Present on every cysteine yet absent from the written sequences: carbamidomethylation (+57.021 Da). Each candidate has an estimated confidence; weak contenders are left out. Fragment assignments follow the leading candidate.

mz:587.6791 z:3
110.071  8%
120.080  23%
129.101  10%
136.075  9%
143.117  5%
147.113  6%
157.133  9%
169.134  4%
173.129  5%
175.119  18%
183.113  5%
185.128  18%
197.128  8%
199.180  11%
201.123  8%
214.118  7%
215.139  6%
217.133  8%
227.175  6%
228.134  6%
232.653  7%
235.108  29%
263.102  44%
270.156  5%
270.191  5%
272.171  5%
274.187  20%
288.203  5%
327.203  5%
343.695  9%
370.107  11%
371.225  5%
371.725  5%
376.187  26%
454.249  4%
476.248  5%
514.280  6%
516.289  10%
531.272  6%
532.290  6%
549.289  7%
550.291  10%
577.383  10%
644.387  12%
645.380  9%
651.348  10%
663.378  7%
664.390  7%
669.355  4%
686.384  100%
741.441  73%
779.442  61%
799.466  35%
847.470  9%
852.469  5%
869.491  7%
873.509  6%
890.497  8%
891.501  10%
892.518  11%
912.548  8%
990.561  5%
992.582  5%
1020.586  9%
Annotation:
175.119	y1
288.203	y2
644.387	y5
741.441	y6
371.225	y6^2+
869.491	y7
270.191	b2
232.653	b4^2+
577.383	b5
779.442	b7
892.518	b8
1020.586	b9
852.469	y7-NH3
992.582	a9
Match: RLPPISDLQPGWILR (99%)
Modified residues: none; Chemical formula: C82H133N23O20; Cleavages seen: 9 of 14; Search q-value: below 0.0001; Observed mass: 1760.015 Da; Residues the ladder does not order: R1-L2, S6-D7, G11-I13

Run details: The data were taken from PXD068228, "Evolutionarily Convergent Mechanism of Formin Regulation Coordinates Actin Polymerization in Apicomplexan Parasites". This sample is of Toxoplasma gondii ME49 origin. The sample: strain: ME49; extract: in-gel tryptic digest. The digesting enzyme was trypsin. Acquired on Orbitrap Eclipse.